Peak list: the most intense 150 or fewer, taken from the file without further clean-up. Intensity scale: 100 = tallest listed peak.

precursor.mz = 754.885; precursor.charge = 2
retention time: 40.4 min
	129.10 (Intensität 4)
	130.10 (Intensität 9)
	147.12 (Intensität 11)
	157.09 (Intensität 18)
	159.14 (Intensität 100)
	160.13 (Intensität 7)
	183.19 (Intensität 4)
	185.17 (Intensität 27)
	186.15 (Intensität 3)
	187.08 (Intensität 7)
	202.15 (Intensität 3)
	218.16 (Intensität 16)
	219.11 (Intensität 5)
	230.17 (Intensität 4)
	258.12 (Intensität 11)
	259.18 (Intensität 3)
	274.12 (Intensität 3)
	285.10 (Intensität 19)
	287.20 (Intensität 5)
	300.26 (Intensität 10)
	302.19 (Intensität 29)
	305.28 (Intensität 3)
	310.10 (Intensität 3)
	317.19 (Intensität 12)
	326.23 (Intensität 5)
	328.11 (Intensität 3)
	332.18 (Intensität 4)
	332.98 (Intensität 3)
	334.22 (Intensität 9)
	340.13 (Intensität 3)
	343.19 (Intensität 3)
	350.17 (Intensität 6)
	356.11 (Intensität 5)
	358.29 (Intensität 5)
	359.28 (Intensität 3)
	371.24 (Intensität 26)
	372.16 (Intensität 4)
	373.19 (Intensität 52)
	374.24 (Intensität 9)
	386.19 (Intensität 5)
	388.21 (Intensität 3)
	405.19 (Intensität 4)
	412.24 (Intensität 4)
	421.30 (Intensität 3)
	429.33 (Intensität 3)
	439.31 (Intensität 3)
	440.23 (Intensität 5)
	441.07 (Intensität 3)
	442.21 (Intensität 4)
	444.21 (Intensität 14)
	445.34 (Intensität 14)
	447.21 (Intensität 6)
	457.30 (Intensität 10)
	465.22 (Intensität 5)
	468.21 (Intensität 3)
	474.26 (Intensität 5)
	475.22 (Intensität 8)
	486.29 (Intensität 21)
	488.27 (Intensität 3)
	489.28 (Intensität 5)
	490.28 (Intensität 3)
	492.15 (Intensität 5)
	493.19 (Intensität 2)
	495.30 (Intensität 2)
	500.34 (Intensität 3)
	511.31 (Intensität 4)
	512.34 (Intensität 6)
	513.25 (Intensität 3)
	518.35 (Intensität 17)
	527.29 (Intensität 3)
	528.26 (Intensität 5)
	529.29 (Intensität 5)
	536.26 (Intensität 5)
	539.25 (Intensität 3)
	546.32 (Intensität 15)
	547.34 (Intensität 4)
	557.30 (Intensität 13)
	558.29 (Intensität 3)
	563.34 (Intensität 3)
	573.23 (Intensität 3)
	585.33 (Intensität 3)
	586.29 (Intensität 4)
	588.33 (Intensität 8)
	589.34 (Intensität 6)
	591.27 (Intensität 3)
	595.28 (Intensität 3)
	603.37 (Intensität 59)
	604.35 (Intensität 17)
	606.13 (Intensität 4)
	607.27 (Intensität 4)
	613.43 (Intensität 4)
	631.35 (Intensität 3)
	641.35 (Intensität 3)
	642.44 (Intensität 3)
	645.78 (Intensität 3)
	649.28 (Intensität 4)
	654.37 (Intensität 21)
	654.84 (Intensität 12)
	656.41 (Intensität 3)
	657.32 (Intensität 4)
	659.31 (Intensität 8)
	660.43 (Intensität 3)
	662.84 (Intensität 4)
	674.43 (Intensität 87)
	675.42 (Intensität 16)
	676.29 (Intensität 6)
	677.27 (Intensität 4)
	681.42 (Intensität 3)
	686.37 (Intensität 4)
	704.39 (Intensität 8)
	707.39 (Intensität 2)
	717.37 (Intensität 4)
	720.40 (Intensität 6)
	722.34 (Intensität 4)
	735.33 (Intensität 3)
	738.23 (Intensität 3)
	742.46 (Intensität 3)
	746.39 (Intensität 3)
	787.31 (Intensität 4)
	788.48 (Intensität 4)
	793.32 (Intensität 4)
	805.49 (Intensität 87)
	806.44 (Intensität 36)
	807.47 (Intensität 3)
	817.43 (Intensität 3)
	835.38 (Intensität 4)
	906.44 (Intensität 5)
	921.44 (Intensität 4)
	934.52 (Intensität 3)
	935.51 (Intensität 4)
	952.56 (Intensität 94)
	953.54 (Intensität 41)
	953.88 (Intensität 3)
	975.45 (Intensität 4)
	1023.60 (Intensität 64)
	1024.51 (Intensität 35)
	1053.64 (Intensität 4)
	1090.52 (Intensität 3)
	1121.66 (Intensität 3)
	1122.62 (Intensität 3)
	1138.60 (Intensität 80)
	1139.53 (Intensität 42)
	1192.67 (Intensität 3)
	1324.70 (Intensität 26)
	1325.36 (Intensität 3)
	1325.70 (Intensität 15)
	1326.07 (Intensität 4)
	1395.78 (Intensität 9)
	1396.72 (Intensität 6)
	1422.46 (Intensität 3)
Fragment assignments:
mz,ion
147.12,y1
218.16,y2
317.19,y3
445.34,y4
546.32,y5
603.37,y6
674.43,y7
805.49,y8
952.56,y9
1023.60,y10
1138.60,y11
1324.70,y12
1395.78,y13
185.17,b2
371.24,b3
486.29,b4
557.30,b5
704.39,b6
835.38,b7
906.44,b8
1192.67,b11
129.10,y1-H2O
130.10,y1-NH3
300.26,y3-NH3
585.33,y6-H2O
656.41,y7-H2O
788.48,y8-NH3
934.52,y9-H2O
539.25,b5-H2O
686.37,b6-H2O
817.43,b7-H2O
157.09,a2
343.19,a3
159.14,imm(W)
372.16,b3+i
547.34,y5+i
558.29,b5+i
604.35,y6+i
675.42,y7+i
806.44,y8+i
953.54,y9+i
1024.51,y10+i
1139.53,y11+i
1396.72,y13+i
Candidate sequences: {"LAWDAFMAGTQVAK": "99%"}
Chemical formula: C69H105N17O19S
Calculated monoisotopic mass: 1507.7493 Da
Intensity explained: 64%
Bonds covered: 13 of 13
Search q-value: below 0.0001
Organism: Nitrosopumilus maritimus
Order not fixed by the main ion series: none

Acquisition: The biological source of the sample is Nitrosopumilus maritimus SCM1. Sample conditions: strain: SCM1; material: whole cells; medium: trace metal clean medium with 1 mM ammonia. The sample was digested using trypsin. The peptides were measured on Orbitrap Fusion. Fragment masses are of low resolution, good to about 0.5 m/z.